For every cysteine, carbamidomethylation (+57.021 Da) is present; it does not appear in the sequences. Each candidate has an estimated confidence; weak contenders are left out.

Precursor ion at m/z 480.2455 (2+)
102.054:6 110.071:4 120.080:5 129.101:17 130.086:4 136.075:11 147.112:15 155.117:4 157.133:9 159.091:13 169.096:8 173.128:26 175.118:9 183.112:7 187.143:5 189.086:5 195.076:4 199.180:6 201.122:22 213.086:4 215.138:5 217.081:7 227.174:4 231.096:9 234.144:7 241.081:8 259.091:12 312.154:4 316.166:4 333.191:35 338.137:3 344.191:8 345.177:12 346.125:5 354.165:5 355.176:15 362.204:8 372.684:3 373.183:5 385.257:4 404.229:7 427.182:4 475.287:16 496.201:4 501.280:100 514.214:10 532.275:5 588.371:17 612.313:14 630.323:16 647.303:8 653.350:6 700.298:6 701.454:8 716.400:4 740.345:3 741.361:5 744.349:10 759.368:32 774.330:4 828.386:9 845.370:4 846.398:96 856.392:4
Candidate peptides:
  LSEEPAWK: 0.99
Mods: none
Elemental formula: C44H66N10O14
Calculated mass: 958.4760 Da
Error: +0.5 ppm
Intensity explained: 68%
Cleavages seen: 7 of 7
Source protein: Glucose-6-phosphate isomerase (g.34572, A0A1B6GA07)
Residues: 7-14
Stretches of unproven order: none
Ion assignments: 147.112: y1; 333.191: y2; 404.229: y3; 501.280: y4; 630.323: y5; 759.368: y6; 846.398: y7; 201.122: b2; 129.101: y1-H2O; 130.086: y1-NH3; 316.166: y2-NH3; 612.313: y5-H2O; 741.361: y6-H2O; 828.386: y7-H2O; 183.112: b2-H2O; 312.154: b3-H2O; 173.128: a2; 169.096: internal-PA; 189.086: internal-SE-CO; 217.081: internal-SE; 231.096: internal-EE-CO; 241.081: internal-EE-H2O; 259.091: internal-EE; 346.125: internal-SEE; 355.176: internal-PAW; 427.182: internal-EEPA; 102.054: immonium E; 159.091: immonium W

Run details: Recorded for this sample: organism: Cuerna striata; material: spermatostyles (pooled from several males); extract: SDS-PAGE gel slice, in-gel tryptic digest; fraction: gel slice 3. The peptides come from proteins digested with trypsin. MS instrument: Orbitrap Fusion Lumos.